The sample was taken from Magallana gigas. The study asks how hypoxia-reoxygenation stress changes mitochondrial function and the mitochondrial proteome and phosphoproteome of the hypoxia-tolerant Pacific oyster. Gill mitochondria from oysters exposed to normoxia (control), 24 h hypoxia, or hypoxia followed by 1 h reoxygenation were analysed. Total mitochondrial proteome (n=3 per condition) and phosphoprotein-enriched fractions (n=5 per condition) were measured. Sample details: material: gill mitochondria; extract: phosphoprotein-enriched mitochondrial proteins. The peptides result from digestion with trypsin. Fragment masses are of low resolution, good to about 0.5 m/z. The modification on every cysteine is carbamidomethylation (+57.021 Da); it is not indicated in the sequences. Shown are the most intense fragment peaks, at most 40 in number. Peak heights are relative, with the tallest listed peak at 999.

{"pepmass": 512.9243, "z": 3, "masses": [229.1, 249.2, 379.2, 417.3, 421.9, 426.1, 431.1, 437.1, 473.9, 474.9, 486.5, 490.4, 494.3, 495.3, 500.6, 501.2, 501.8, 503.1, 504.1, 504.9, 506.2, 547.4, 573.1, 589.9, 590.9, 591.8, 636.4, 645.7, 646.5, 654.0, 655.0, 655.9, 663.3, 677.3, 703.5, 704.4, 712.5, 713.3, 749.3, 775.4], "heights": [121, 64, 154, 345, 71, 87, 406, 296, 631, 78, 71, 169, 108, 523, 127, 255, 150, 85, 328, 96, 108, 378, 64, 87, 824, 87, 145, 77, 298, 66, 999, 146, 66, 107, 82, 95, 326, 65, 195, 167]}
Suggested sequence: LDQSFIRPCTSGR, probability 0.99
Mods: only the fixed ones; Molecular formula: C64H105N21O21S; Monoisotopic mass: 1535.7515 Da; Mass error: -0.3 ppm; Intensity explained: 56%; Residues the ladder does not order: P8-R13
Labelled peaks: b2 at 229.1, y7++ at 417.3, b7-H2O++ at 421.9, b4-H2O at 426.1, b7++ at 431.1, y11+++ at 437.1, y8++ at 473.9, y9++ at 547.4, y10++ at 590.9, y11++ at 655.0, y6 at 677.3, y12-H2O++ at 703.5, b6 at 704.4, y12++ at 712.5